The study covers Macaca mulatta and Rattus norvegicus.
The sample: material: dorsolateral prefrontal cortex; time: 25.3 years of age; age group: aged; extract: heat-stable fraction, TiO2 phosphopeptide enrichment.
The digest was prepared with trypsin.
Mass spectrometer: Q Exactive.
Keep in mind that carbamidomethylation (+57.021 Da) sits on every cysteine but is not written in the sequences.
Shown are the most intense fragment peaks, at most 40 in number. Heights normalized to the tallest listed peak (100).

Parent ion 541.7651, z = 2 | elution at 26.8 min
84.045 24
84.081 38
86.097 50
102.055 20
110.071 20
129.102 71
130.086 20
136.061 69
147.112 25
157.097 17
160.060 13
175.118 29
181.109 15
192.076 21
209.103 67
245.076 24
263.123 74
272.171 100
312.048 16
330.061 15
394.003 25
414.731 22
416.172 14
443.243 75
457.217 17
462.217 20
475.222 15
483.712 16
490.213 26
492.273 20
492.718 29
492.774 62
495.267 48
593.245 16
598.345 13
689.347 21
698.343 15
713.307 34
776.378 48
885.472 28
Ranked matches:
* VGIS[Phospho]QENKK [good]
Theoretical neutral mass: 1081.5169 Da; Backbone bonds with an ion: 2 of 8; Observed mass: 1081.516 Da
Fragment matches:
m/z 84.045: E-H2O immonium
m/z 84.081: K-NH3 immonium
m/z 86.097: L/I immonium
m/z 102.055: E immonium
m/z 129.102: a2
m/z 130.086: y1-NH3
m/z 147.112: y1
m/z 157.097: b2
m/z 414.731: y7-H3PO4++
m/z 443.243: y8-H3PO4++
m/z 483.712: y8-NH3++
m/z 492.774: precursor-H3PO4++
m/z 885.472: y8-H3PO4